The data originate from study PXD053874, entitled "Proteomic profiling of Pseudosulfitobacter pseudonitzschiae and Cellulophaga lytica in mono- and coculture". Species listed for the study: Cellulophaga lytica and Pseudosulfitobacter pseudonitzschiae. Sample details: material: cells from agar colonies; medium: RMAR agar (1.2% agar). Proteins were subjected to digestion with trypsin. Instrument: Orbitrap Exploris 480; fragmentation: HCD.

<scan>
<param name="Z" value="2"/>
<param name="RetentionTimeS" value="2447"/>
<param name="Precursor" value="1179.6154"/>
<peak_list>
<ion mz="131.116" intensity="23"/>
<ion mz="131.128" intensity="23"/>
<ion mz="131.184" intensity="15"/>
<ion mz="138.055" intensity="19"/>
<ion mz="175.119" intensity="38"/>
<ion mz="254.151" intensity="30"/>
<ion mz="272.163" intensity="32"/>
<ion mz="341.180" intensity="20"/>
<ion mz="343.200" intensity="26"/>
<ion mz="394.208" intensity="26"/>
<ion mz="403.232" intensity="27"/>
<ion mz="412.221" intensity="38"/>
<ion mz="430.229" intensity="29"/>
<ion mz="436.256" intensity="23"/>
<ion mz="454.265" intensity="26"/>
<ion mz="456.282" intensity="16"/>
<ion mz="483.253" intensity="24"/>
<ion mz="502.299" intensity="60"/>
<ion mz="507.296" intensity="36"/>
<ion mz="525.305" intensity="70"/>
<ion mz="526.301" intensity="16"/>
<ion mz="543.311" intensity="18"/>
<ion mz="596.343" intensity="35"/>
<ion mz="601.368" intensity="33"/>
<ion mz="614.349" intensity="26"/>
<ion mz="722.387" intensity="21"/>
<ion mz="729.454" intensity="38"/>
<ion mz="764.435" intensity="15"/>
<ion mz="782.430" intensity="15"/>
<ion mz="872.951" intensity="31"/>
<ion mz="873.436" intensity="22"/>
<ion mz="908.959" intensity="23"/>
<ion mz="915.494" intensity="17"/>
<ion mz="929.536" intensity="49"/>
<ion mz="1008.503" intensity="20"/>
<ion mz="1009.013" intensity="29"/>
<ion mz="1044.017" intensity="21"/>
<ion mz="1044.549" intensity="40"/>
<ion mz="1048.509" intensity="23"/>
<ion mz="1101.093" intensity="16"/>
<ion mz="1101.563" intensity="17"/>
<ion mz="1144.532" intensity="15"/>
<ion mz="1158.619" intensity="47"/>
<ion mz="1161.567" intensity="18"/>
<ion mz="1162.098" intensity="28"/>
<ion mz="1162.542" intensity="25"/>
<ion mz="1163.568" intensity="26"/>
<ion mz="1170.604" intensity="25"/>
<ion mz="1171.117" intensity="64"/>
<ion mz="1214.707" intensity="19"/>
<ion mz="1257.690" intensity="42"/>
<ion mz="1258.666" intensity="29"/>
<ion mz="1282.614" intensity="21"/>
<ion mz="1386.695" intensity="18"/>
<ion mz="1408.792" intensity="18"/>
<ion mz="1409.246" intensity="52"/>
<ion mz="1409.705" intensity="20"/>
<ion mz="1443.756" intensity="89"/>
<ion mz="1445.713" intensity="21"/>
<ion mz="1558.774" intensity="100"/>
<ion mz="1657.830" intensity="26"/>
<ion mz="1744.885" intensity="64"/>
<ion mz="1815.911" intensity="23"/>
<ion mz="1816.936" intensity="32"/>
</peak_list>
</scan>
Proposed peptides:
  ASIASLASVDGEVNDAEKVVLDR (99%)
Modified residues: none | Monoisotopic mass: 2357.2074 Da | Error: +3.7 ppm | Share of listed intensity explained: 65% | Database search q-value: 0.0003 | Neutral mass: 2357.216 Da | Order taken from the database: A1-I3, A16-E17, L21-D22
Labelled peaks:
y1 175.119
b3-18 254.151
b3 272.163
b4 343.200
y3 403.232
b5-18 412.221
b5 430.229
internal-EKVV 456.282
y4 502.299
b6-18 525.305
b6 543.311
b7-18 596.343
y5 601.368
b7 614.349
y13^2+ 722.387
y6 729.454
b9-18 782.430
y16^2+ 872.951
b10 915.494
y8 929.536
y19^2+ 1008.503
y19^2+ 13C 1009.013
y20^2+ 1044.017
y9 1044.549
b12 1101.563
y10 1158.619
precursor-18^2+ 1170.604
precursor-17^2+ 1171.117
y11 1257.690
y12 1386.695
y13 1443.756
y14 1558.774
y15 1657.830
y16 1744.885
y17 1815.911